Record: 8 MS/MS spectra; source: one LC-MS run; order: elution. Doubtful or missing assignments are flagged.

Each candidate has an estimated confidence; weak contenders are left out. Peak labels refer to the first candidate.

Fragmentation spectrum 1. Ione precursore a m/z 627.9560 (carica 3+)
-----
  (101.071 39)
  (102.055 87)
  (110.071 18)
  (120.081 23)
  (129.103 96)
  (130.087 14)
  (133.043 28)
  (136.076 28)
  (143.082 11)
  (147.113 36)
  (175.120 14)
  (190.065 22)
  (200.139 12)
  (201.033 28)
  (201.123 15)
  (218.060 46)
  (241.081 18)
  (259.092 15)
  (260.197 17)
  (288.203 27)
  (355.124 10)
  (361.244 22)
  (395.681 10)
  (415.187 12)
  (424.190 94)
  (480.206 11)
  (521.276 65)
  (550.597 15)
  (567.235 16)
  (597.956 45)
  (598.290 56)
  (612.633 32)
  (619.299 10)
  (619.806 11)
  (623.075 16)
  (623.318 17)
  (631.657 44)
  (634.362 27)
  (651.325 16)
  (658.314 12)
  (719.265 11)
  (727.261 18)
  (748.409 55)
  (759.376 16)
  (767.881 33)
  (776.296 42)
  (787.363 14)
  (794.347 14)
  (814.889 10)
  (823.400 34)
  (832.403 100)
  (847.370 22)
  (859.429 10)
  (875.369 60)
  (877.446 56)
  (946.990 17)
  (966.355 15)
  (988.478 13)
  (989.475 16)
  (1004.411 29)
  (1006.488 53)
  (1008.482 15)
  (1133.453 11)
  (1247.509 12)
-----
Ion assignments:
* 147.113 = y1 +K
* 260.197 = y2 +L
* 361.244 = y3 +T
* 521.276 = y4 +C[+57.0215]
* 634.362 = y5 +I
* 748.409 = y6 +N
* 877.446 = y7 +E
* 1006.488 = y8 +E
* 767.881 = y13(2+)
* 832.403 = y14(2+) +E
* 218.060 = b2 +GC[+57.0215]
* 776.296 = b7
* 875.369 = b8 +V
* 1004.411 = b9 +E
* 1133.453 = b10 +E
* 567.235 = b10(2+)
* 1247.509 = b11 +N
* 129.103 = y1-H2O
* 130.087 = y1-NH3
* 859.429 = y7-H2O
* 988.478 = y8-H2O
* 759.376 = y13-NH3(2+)
* 823.400 = y14-H2O(2+)
* 190.065 = a2
* 847.370 = a8
* 241.081 = internal-EE-H2O
* 259.092 = internal-EE
* 415.187 = internal-GVEE
* 102.055 = imm E
* 133.043 = imm C(cam)
* 989.475 = y8-H2O isotope
Top candidate: GC[+57.0215]ETRN[+0.9840]GVEENIC[+57.0215]TLK with an M+1 precursor
Chance of being right: 0.90

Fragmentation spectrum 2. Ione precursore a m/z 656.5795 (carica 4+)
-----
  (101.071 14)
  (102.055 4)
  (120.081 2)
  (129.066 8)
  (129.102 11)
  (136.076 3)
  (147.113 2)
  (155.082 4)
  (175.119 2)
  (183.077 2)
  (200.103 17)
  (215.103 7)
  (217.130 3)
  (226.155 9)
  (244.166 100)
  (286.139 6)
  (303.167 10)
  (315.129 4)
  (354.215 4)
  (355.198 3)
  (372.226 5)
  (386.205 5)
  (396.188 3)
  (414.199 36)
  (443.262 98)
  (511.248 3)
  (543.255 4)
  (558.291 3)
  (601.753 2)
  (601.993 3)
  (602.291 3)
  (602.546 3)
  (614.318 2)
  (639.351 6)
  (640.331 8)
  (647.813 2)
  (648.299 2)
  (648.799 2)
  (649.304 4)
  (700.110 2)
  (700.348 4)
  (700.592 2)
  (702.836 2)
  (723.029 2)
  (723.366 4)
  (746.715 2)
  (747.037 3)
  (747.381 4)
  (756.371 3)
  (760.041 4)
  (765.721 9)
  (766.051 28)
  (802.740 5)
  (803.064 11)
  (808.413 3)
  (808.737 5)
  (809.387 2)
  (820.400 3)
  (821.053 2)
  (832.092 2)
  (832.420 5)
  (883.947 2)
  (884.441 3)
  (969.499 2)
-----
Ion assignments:
* 175.119 = y1 +R
* 414.199 = y10(3+)
* 649.304 = y11(2+) +G
* 756.371 = y13(2+) +TL
* 820.400 = y14(2+) +Q
* 884.441 = y15(2+) +K
* 969.499 = y17(2+) +AV
* 723.366 = y19(3+) +TE
* 747.037 = y20(3+) +A
* 766.051 = y21(3+) +G
* 808.737 = y22(3+) +Q
* 832.420 = y23(3+) +A
* 129.066 = b2 +GA
* 200.103 = b3 +A
* 543.255 = y4-H2O
* 101.071 = a2
* 102.055 = imm E
Top candidate: GAAQGATEAVKQTLGLGEHDQDN[+0.9840]RR
Chance of being right: 0.55
Other contenders: GAAQGATEAVKQTLGLGEHDQ[+0.9840]DNRR (0.25)
The fragments leave the site open.

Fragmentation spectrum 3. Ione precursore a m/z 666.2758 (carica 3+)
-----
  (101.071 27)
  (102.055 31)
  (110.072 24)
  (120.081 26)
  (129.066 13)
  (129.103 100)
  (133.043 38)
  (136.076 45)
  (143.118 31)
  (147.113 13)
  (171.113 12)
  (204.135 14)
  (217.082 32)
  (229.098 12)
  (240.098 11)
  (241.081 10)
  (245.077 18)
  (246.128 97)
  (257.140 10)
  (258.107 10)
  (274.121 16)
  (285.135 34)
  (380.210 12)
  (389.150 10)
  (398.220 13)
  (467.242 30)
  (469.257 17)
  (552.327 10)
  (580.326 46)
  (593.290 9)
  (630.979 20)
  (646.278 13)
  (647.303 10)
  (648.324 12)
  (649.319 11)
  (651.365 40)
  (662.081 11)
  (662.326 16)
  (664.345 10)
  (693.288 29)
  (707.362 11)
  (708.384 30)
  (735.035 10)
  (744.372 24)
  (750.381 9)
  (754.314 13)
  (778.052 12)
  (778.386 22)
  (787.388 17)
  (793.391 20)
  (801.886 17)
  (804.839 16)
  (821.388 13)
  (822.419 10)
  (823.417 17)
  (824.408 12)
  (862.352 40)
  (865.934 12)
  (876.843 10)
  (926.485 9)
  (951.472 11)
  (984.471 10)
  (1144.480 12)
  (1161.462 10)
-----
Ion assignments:
* 693.288 = y6
* 821.388 = y7 +K
* 1144.480 = y9 +C[+57.0215]Y
* 646.278 = y10(2+) +F
* 754.314 = y12(2+) +TD
* 804.839 = y13(2+) +T
* 862.352 = y14(2+) +D
* 274.121 = b2 +C[+57.0215]L
* 389.150 = b3 +D
* 133.043 = a1
* 246.128 = a2
* 120.081 = imm F
* 136.076 = imm Y
Top candidate: C[+57.0215]LDTTDFC[+57.0215]YKPC[+57.0215]KSSD
Chance of being right: 0.90

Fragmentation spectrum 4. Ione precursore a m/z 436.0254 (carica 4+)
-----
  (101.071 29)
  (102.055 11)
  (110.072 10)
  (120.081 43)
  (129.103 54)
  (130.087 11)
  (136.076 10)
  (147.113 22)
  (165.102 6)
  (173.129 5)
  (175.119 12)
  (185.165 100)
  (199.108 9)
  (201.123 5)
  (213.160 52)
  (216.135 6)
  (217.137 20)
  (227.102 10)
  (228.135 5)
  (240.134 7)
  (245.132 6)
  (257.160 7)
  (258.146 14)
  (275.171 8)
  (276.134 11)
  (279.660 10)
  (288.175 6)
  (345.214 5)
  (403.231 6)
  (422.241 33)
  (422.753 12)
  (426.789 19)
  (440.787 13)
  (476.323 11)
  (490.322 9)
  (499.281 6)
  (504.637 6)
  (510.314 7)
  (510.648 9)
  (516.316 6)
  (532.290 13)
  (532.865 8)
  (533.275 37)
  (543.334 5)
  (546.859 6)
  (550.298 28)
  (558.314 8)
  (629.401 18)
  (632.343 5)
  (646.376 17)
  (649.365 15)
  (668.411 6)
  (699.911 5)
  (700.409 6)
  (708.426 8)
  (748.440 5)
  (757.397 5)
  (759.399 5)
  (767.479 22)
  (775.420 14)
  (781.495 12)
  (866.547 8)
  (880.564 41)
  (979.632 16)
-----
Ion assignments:
* 147.113 = y1 +K
* 275.171 = y2 +Q
* 422.241 = y3 +F
* 550.298 = y4 +Q
* 649.365 = y5 +V
* 748.440 = y6 +V
* 708.426 = y12(2+)
* 510.314 = y13(3+) +L
* 543.334 = y14(3+) +V
* 213.160 = b2 +LV
* 880.564 = b8
* 440.787 = b8(2+)
* 546.859 = b10(2+) +LV
* 129.103 = y1-H2O
* 130.087 = y1-NH3
* 257.160 = y2-H2O
* 258.146 = y2-NH3
* 532.290 = y4-H2O
* 533.275 = y4-NH3
* 632.343 = y5-NH3
* 422.753 = y7-NH3(2+)
* 699.911 = y12-NH3(2+)
* 185.165 = a2
* 173.129 = internal-LS-CO
* 201.123 = internal-LS
* 216.135 = internal-SK
* 228.135 = internal-VQ
* 276.134 = internal-QF
* 101.071 = imm Q
* 120.081 = imm F
* 510.648 = y13(3+) isotope
* 700.409 = y12-NH3(2+) isotope
Top candidate: LVLSKNKPLVVQFQK
Chance of being right: 0.85

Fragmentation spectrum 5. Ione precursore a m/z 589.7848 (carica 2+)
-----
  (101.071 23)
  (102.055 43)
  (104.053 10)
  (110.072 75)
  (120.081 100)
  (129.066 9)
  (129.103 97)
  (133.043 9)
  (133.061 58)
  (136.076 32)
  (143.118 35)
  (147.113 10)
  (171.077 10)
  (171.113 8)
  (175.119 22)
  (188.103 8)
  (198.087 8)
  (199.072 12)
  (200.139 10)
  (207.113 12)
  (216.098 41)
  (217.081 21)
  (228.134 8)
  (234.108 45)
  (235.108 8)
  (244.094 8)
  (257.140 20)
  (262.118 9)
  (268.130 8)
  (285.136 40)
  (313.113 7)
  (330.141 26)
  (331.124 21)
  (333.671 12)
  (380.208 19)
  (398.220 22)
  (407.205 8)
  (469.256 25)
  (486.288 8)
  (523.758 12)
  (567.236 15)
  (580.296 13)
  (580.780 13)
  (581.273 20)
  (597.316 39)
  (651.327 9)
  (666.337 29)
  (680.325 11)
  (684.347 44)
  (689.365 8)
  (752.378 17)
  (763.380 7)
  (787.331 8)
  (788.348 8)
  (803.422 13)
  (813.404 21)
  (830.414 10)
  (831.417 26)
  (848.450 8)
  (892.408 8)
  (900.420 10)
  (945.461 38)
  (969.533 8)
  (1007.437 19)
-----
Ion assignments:
* 133.061 = y1 +N
* 234.108 = y2 +T
* 285.136 = b2 +HF
* 398.220 = b3 +L
* 469.256 = b4 +A
* 597.316 = b5 +Q
* 684.347 = b6 +S
* 831.417 = b7 +F
* 945.461 = b8 +N
* 523.758 = b9(2+) +T
* 216.098 = y2-H2O
* 217.081 = y2-NH3
* 330.141 = y3-H2O
* 331.124 = y3-NH3
* 380.208 = b3-H2O
* 666.337 = b6-H2O
* 333.671 = b6-H2O(2+)
* 813.404 = b7-H2O
* 407.205 = b7-H2O(2+)
* 257.140 = a2
* 803.422 = a7
* 580.780 = prec-H2O(2+)
* 581.273 = prec-NH3(2+)
* 207.113 = internal-SF-CO
* 235.108 = internal-SF
* 262.118 = internal-FN
* 101.071 = imm Q
* 110.072 = imm H
* 120.081 = imm F
Top candidate: HFLAQSFNTN
Chance of being right: 0.99

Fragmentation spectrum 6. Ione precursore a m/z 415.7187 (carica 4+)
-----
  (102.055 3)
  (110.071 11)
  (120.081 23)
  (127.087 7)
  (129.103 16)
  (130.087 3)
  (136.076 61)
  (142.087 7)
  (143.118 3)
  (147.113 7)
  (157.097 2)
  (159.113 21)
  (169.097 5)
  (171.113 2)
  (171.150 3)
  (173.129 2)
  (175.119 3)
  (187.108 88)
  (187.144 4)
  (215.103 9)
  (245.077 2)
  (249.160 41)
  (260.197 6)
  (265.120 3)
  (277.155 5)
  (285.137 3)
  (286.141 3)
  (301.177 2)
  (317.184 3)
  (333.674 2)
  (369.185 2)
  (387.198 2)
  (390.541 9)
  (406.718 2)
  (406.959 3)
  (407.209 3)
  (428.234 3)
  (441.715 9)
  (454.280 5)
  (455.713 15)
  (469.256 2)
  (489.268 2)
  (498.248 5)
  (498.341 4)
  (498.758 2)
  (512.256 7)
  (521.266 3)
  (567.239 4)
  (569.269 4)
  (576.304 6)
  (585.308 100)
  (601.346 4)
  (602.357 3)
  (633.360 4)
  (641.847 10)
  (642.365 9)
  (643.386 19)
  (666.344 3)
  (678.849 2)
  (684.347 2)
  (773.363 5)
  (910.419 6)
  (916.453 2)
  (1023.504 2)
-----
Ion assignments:
* 147.113 = y1 +K
* 260.197 = y2 +L
* 454.280 = y4 +GH
* 601.346 = y5 +F
* 301.177 = y5(2+)
* 916.453 = y8 +DEA
* 585.308 = y10(2+) +PR
* 390.541 = y10(3+)
* 641.847 = y11(2+) +L
* 428.234 = y11(3+)
* 215.103 = b2 +DV
* 129.103 = y1-H2O
* 130.087 = y1-NH3
* 576.304 = y10-H2O(2+)
* 187.108 = a2
* 245.077 = internal-DE
* 249.160 = internal-YL-CO
* 277.155 = internal-YL
* 569.269 = internal-PRDEA
* 102.055 = imm E
* 110.071 = imm H
* 120.081 = imm F
* 136.076 = imm Y
Top candidate: DVYLPRDEAFGHLK
Chance of being right: 0.99

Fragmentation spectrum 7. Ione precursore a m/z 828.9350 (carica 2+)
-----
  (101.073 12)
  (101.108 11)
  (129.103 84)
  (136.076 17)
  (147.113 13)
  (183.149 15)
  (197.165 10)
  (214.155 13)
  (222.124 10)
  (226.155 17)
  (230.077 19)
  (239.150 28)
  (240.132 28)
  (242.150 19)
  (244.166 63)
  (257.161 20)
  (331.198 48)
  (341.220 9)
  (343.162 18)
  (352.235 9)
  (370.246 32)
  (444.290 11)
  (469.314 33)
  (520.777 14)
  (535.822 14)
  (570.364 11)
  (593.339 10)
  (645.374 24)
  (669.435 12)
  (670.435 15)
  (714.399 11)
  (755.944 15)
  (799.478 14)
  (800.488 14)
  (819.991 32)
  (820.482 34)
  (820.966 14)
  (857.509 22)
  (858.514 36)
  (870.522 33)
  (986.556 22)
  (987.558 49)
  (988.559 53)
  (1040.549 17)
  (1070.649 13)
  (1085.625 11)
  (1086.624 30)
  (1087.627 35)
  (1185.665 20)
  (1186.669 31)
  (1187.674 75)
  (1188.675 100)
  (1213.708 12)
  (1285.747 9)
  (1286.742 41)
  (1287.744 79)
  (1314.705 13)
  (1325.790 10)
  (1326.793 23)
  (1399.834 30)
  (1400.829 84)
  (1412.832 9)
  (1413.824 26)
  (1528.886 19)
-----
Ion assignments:
* 645.374 = y5
* 870.522 = y7 +PK
* 1070.649 = y9 +SL
* 535.822 = y9(2+)
* 1185.665 = y10 +N[+0.9840]
* 593.339 = y10(2+)
* 1314.705 = y11 +E
* 714.399 = y12(2+) +L
* 230.077 = b2 +ND
* 343.162 = b3 +L
* 101.108 = imm K
* 136.076 = imm Y
Top candidate: NDLEN[+0.9840]SLPKPYLPR
Chance of being right: 0.80

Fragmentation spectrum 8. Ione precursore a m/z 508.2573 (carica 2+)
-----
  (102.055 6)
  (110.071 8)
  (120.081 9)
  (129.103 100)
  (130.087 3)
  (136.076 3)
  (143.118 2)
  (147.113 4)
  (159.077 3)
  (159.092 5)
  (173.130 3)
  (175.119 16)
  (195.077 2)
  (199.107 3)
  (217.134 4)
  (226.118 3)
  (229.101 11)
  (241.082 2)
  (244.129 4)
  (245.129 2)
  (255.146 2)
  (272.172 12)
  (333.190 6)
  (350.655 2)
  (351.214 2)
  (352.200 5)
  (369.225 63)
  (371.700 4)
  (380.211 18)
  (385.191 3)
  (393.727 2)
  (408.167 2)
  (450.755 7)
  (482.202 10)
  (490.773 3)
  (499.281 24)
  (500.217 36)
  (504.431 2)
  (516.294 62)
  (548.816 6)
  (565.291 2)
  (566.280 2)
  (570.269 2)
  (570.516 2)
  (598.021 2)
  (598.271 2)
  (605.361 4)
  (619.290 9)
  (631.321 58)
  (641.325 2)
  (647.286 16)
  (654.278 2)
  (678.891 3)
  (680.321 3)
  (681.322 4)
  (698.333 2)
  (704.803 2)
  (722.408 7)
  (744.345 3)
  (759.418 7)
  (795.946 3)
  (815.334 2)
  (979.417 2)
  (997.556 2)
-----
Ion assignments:
* 175.119 = y1 +R
* 272.172 = y2 +P
* 369.225 = y3 +P
* 516.294 = y4 +F
* 631.321 = y5 +D
* 759.418 = y6 +K
* 380.211 = y6(2+)
* 385.191 = b3 +C[+39.9949]LK
* 500.217 = b4 +D
* 647.286 = b5 +F
* 744.345 = b6 +P
* 255.146 = y2-NH3
* 351.214 = y3-H2O
* 352.200 = y3-NH3
* 371.700 = y6-NH3(2+)
* 229.101 = a2
* 619.290 = a5
* 217.134 = internal-FP-CO
* 244.129 = internal-KD
* 245.129 = internal-FP
* 120.081 = imm F
Top candidate: C[+39.9949]LKDFPPR
Chance of being right: 0.75

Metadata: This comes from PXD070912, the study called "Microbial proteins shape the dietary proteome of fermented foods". Experimental condition: material: tempeh; extract: SDS lysate, S-Trap tryptic peptides. Digested with trypsin. MS instrument: Orbitrap Exploris 480 | fragmentation: HCD.